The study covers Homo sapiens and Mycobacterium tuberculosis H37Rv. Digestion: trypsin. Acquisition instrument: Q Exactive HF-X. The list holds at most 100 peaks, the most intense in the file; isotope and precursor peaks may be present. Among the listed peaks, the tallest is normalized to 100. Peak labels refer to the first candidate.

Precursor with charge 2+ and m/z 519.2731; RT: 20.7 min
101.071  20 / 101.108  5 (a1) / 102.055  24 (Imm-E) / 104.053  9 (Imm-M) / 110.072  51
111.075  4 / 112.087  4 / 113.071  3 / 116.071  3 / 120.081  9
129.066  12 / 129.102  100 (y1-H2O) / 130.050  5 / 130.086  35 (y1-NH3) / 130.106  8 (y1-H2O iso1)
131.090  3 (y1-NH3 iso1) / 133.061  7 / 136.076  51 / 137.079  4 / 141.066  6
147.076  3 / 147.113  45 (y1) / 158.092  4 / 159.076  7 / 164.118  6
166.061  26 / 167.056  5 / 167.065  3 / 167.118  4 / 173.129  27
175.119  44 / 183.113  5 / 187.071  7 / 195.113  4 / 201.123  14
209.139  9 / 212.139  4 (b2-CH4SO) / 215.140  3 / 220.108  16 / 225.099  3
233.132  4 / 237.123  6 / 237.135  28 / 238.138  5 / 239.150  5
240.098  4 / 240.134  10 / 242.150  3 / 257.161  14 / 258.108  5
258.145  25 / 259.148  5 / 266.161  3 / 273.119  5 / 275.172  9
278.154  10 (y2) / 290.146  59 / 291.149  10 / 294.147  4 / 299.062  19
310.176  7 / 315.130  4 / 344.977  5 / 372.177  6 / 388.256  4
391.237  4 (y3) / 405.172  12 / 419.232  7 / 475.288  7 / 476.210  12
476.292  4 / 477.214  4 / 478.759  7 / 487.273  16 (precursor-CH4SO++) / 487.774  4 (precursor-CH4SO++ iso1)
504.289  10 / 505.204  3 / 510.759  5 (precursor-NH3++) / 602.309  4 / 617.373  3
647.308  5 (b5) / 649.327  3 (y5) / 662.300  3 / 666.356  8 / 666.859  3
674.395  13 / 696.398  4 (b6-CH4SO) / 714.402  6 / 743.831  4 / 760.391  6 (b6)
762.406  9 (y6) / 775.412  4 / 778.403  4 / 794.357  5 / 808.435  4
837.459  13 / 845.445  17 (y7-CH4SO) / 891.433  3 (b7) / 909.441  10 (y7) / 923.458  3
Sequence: KM[+15.9949]LEEIMK (strong)
PTMs: oxidation on M2
Chemical formula: C44H80N10O14S2
Monoisotopic mass: 1036.5297 Da
Error: +1.9 ppm
Share of listed intensity explained: 30%
Backbone bonds with an ion: 6 of 7
Taxon: Homo sapiens
Measured neutral mass: 1036.532 Da
Order not shown by the fragments: none